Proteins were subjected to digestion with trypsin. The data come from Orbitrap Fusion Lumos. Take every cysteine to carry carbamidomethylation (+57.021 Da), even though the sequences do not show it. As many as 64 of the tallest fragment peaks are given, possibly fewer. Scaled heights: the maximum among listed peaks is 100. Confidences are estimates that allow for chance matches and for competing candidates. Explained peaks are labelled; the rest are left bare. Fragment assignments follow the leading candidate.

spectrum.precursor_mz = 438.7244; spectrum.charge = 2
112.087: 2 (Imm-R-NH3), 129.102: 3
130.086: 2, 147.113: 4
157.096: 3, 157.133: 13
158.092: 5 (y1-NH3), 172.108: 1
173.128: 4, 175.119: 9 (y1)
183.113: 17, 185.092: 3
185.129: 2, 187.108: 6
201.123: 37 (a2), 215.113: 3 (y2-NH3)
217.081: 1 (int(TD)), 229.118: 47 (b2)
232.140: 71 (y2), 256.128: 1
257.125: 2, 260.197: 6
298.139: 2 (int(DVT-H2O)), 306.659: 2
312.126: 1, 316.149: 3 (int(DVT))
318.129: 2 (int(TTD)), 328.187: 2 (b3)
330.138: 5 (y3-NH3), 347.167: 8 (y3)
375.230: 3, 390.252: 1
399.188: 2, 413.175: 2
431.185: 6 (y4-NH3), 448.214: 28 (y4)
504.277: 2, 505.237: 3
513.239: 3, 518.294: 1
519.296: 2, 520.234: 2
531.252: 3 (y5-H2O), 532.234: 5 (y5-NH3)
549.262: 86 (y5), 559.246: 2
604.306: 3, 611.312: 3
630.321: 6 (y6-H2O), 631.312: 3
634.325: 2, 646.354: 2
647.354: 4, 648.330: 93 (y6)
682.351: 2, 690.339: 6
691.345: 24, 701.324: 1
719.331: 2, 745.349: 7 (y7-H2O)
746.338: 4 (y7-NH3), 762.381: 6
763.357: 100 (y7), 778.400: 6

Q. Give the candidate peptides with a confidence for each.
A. {"IDVTTDGR": "99%"}

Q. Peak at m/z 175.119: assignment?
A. That peak, m/z 175.119, is y1: the last residue (R), charge 1+.

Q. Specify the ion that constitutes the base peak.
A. The peak at m/z 763.357 belongs to y7, i.e. the last 7 residues (DVTTDGR), charge 1+.

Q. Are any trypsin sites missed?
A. None were missed.

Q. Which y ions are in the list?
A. y1, y2, y3, y4, y5, y6 and y7.